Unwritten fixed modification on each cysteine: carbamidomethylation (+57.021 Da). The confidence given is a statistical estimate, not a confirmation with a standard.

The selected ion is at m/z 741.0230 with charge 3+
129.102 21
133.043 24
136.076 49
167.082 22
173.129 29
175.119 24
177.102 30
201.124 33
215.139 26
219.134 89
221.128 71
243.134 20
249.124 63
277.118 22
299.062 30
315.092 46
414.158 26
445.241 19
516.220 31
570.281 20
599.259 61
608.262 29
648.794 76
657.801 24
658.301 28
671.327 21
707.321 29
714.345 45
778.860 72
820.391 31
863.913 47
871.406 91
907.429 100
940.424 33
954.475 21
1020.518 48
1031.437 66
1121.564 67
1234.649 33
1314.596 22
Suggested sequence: RHEFTAECPSVLELGFETV
Confidence: 99%
PTMs: only the fixed ones | Theoretical neutral mass: 2220.0521 Da | Share of listed intensity explained: 60% | Cleavages seen: 10 of 18 | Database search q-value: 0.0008 | Source protein: Beta-crystallin A4 (CRYBA4, P53673) | Termini: one end was not made by the enzyme | Order taken from the database: R1-F4, A6-E7, P9-S10, L14-G15, F16-E17, T18-V19
Identified fragments:
| m/z | ion |
|---|---|
| 133.043 | imm. C(cam) |
| 201.124 | y2-H2O |
| 215.139 | int. LE-CO |
| 219.134 | y2 |
| 221.128 | int. FT-CO |
| 243.134 | int. LE |
| 249.124 | int. FT |
| 277.118 | int. EF |
| 516.220 | b8++ |
| 570.281 | b4 |
| 599.259 | b10-H2O++ |
| 608.262 | b10++ |
| 648.794 | b11-H2O++ |
| 657.801 | b11++ |
| 658.301 | b11++ isotope |
| 671.327 | b5 |
| 714.345 | b12++ |
| 778.860 | b13++ |
| 863.913 | b15++ |
| 871.406 | b7 |
| 1031.437 | b8 |
| 1314.596 | b11 |

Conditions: The sample was taken from Homo sapiens. Conditions of this sample: material: lens fiber cells; extract: urea-insoluble fraction. Digestion was done with trypsin. For these measurements the instrument was Q Exactive and fragmentation was done by HCD.